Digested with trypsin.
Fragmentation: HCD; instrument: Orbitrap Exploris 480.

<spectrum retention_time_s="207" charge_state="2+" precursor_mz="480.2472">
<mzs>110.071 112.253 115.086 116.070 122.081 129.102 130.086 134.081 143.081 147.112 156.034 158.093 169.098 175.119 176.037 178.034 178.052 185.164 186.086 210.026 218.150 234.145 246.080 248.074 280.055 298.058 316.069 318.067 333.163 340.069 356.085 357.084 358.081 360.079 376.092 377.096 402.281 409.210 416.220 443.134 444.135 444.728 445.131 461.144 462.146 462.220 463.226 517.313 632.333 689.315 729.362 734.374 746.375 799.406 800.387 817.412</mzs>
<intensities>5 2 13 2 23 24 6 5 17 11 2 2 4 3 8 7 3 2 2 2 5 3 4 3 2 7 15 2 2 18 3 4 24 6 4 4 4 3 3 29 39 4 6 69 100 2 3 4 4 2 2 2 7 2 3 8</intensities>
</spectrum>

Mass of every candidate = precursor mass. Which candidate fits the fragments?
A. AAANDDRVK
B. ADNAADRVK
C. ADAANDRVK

A, that is, AAANDDRVK. b and y ion matches: 8 for A, 4 for B and 4 for C.

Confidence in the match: 99%
Fragment annotation:
* 129.102 = y1-H2O
* 143.081 = b2
* 115.086 = a2
* 147.112 = y1
* 817.412 = y7
* 746.375 = y6
* 130.086 = y1-NH3
* 444.728 = y8^2
* 632.333 = y5
* 402.281 = y3
* 409.210 = y7^2
* 800.387 = y7-NH3
* 799.406 = y7-H2O